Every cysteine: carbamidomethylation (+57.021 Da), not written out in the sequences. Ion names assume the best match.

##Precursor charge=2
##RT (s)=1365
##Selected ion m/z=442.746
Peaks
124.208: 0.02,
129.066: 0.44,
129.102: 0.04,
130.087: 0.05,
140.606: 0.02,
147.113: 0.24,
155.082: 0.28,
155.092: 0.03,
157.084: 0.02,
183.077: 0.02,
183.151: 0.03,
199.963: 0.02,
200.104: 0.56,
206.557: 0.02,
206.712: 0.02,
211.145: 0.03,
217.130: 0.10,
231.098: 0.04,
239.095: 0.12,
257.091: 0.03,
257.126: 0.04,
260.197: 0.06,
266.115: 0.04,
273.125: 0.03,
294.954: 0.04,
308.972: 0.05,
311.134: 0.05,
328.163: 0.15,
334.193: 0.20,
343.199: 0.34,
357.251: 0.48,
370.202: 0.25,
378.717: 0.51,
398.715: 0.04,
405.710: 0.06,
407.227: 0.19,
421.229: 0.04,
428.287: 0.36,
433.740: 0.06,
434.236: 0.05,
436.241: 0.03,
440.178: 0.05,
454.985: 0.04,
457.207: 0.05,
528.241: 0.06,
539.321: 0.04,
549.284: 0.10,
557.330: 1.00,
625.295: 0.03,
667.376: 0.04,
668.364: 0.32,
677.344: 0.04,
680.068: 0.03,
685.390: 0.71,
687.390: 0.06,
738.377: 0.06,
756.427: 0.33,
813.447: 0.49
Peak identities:
147.113  y1 +K
260.197  y2 +I
357.251  y3 +P
428.287  y4 +A
557.330  y5 +E
685.390  y6 +Q
343.199  y6++
756.427  y7 +A
378.717  y7++
813.447  y8 +G
407.227  y8++
129.066  b2 +AG
200.104  b3 +A
328.163  b4 +Q
457.207  b5 +E
528.241  b6 +A
625.295  b7 +P
738.377  b8 +I
129.102  y1-H2O
130.087  y1-NH3
539.321  y5-H2O
667.376  y6-H2O
668.364  y6-NH3
334.193  y6-H2O++
370.202  y7-NH3++
398.715  y8-NH3++
311.134  b4-NH3
440.178  b5-NH3
433.740  parent-H2O++
434.236  parent-NH3++
183.151  internal PI-CO
211.145  internal PI
257.126  internal GAQ
Peptide: AGAQEAPIK, high
Mods: none
Monoisotopic mass: 883.4763 Da
Share of listed intensity explained: 85%
Protein: Musculoskeletal embryonic nuclear protein 1 (MUSTN1, Q8IVN3)
Location: 4-12
Organism: Homo sapiens
Observed mass: 883.477 Da
Residues the ladder does not order: none

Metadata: Sample species: Homo sapiens. Fragmented by HCD.